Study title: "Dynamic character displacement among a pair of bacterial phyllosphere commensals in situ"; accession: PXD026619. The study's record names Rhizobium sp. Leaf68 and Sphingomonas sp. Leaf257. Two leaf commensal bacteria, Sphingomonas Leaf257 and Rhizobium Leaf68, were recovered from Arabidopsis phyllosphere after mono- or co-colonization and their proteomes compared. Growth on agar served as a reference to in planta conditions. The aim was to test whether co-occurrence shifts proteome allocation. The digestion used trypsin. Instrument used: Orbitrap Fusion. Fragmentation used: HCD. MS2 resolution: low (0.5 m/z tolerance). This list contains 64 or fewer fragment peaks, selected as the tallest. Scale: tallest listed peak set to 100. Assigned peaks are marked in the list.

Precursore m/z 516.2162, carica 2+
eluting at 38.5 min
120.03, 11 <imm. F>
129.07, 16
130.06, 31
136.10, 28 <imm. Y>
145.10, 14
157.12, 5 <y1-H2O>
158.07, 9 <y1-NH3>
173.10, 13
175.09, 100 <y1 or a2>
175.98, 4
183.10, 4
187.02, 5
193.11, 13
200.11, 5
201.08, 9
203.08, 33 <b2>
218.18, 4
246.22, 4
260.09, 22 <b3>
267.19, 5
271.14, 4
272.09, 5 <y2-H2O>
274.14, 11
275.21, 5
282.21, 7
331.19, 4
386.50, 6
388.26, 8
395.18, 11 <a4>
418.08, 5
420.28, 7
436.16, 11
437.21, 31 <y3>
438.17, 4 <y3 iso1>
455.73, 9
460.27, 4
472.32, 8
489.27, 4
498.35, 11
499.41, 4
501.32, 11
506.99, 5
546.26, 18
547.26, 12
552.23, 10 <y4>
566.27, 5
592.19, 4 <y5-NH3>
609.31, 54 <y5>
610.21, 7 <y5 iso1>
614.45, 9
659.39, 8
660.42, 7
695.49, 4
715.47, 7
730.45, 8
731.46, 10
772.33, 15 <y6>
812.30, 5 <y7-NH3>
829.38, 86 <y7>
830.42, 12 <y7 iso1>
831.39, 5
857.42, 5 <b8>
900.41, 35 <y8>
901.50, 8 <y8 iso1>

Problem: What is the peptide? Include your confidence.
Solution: {"MAGYGDFDR": "near certain"}

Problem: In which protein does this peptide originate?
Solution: Glutathione S-transferase family protein (HKX05_05045, A0A7Y7URK4, Sphingomonas sanguinis), residues 124 to 132 (other genes whose proteins hold it: 4).

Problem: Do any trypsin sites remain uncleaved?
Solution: There are none.

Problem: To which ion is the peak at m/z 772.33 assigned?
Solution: The peak at m/z 772.33 belongs to y6, i.e. the last 6 residues (YGDFDR), charge 1+.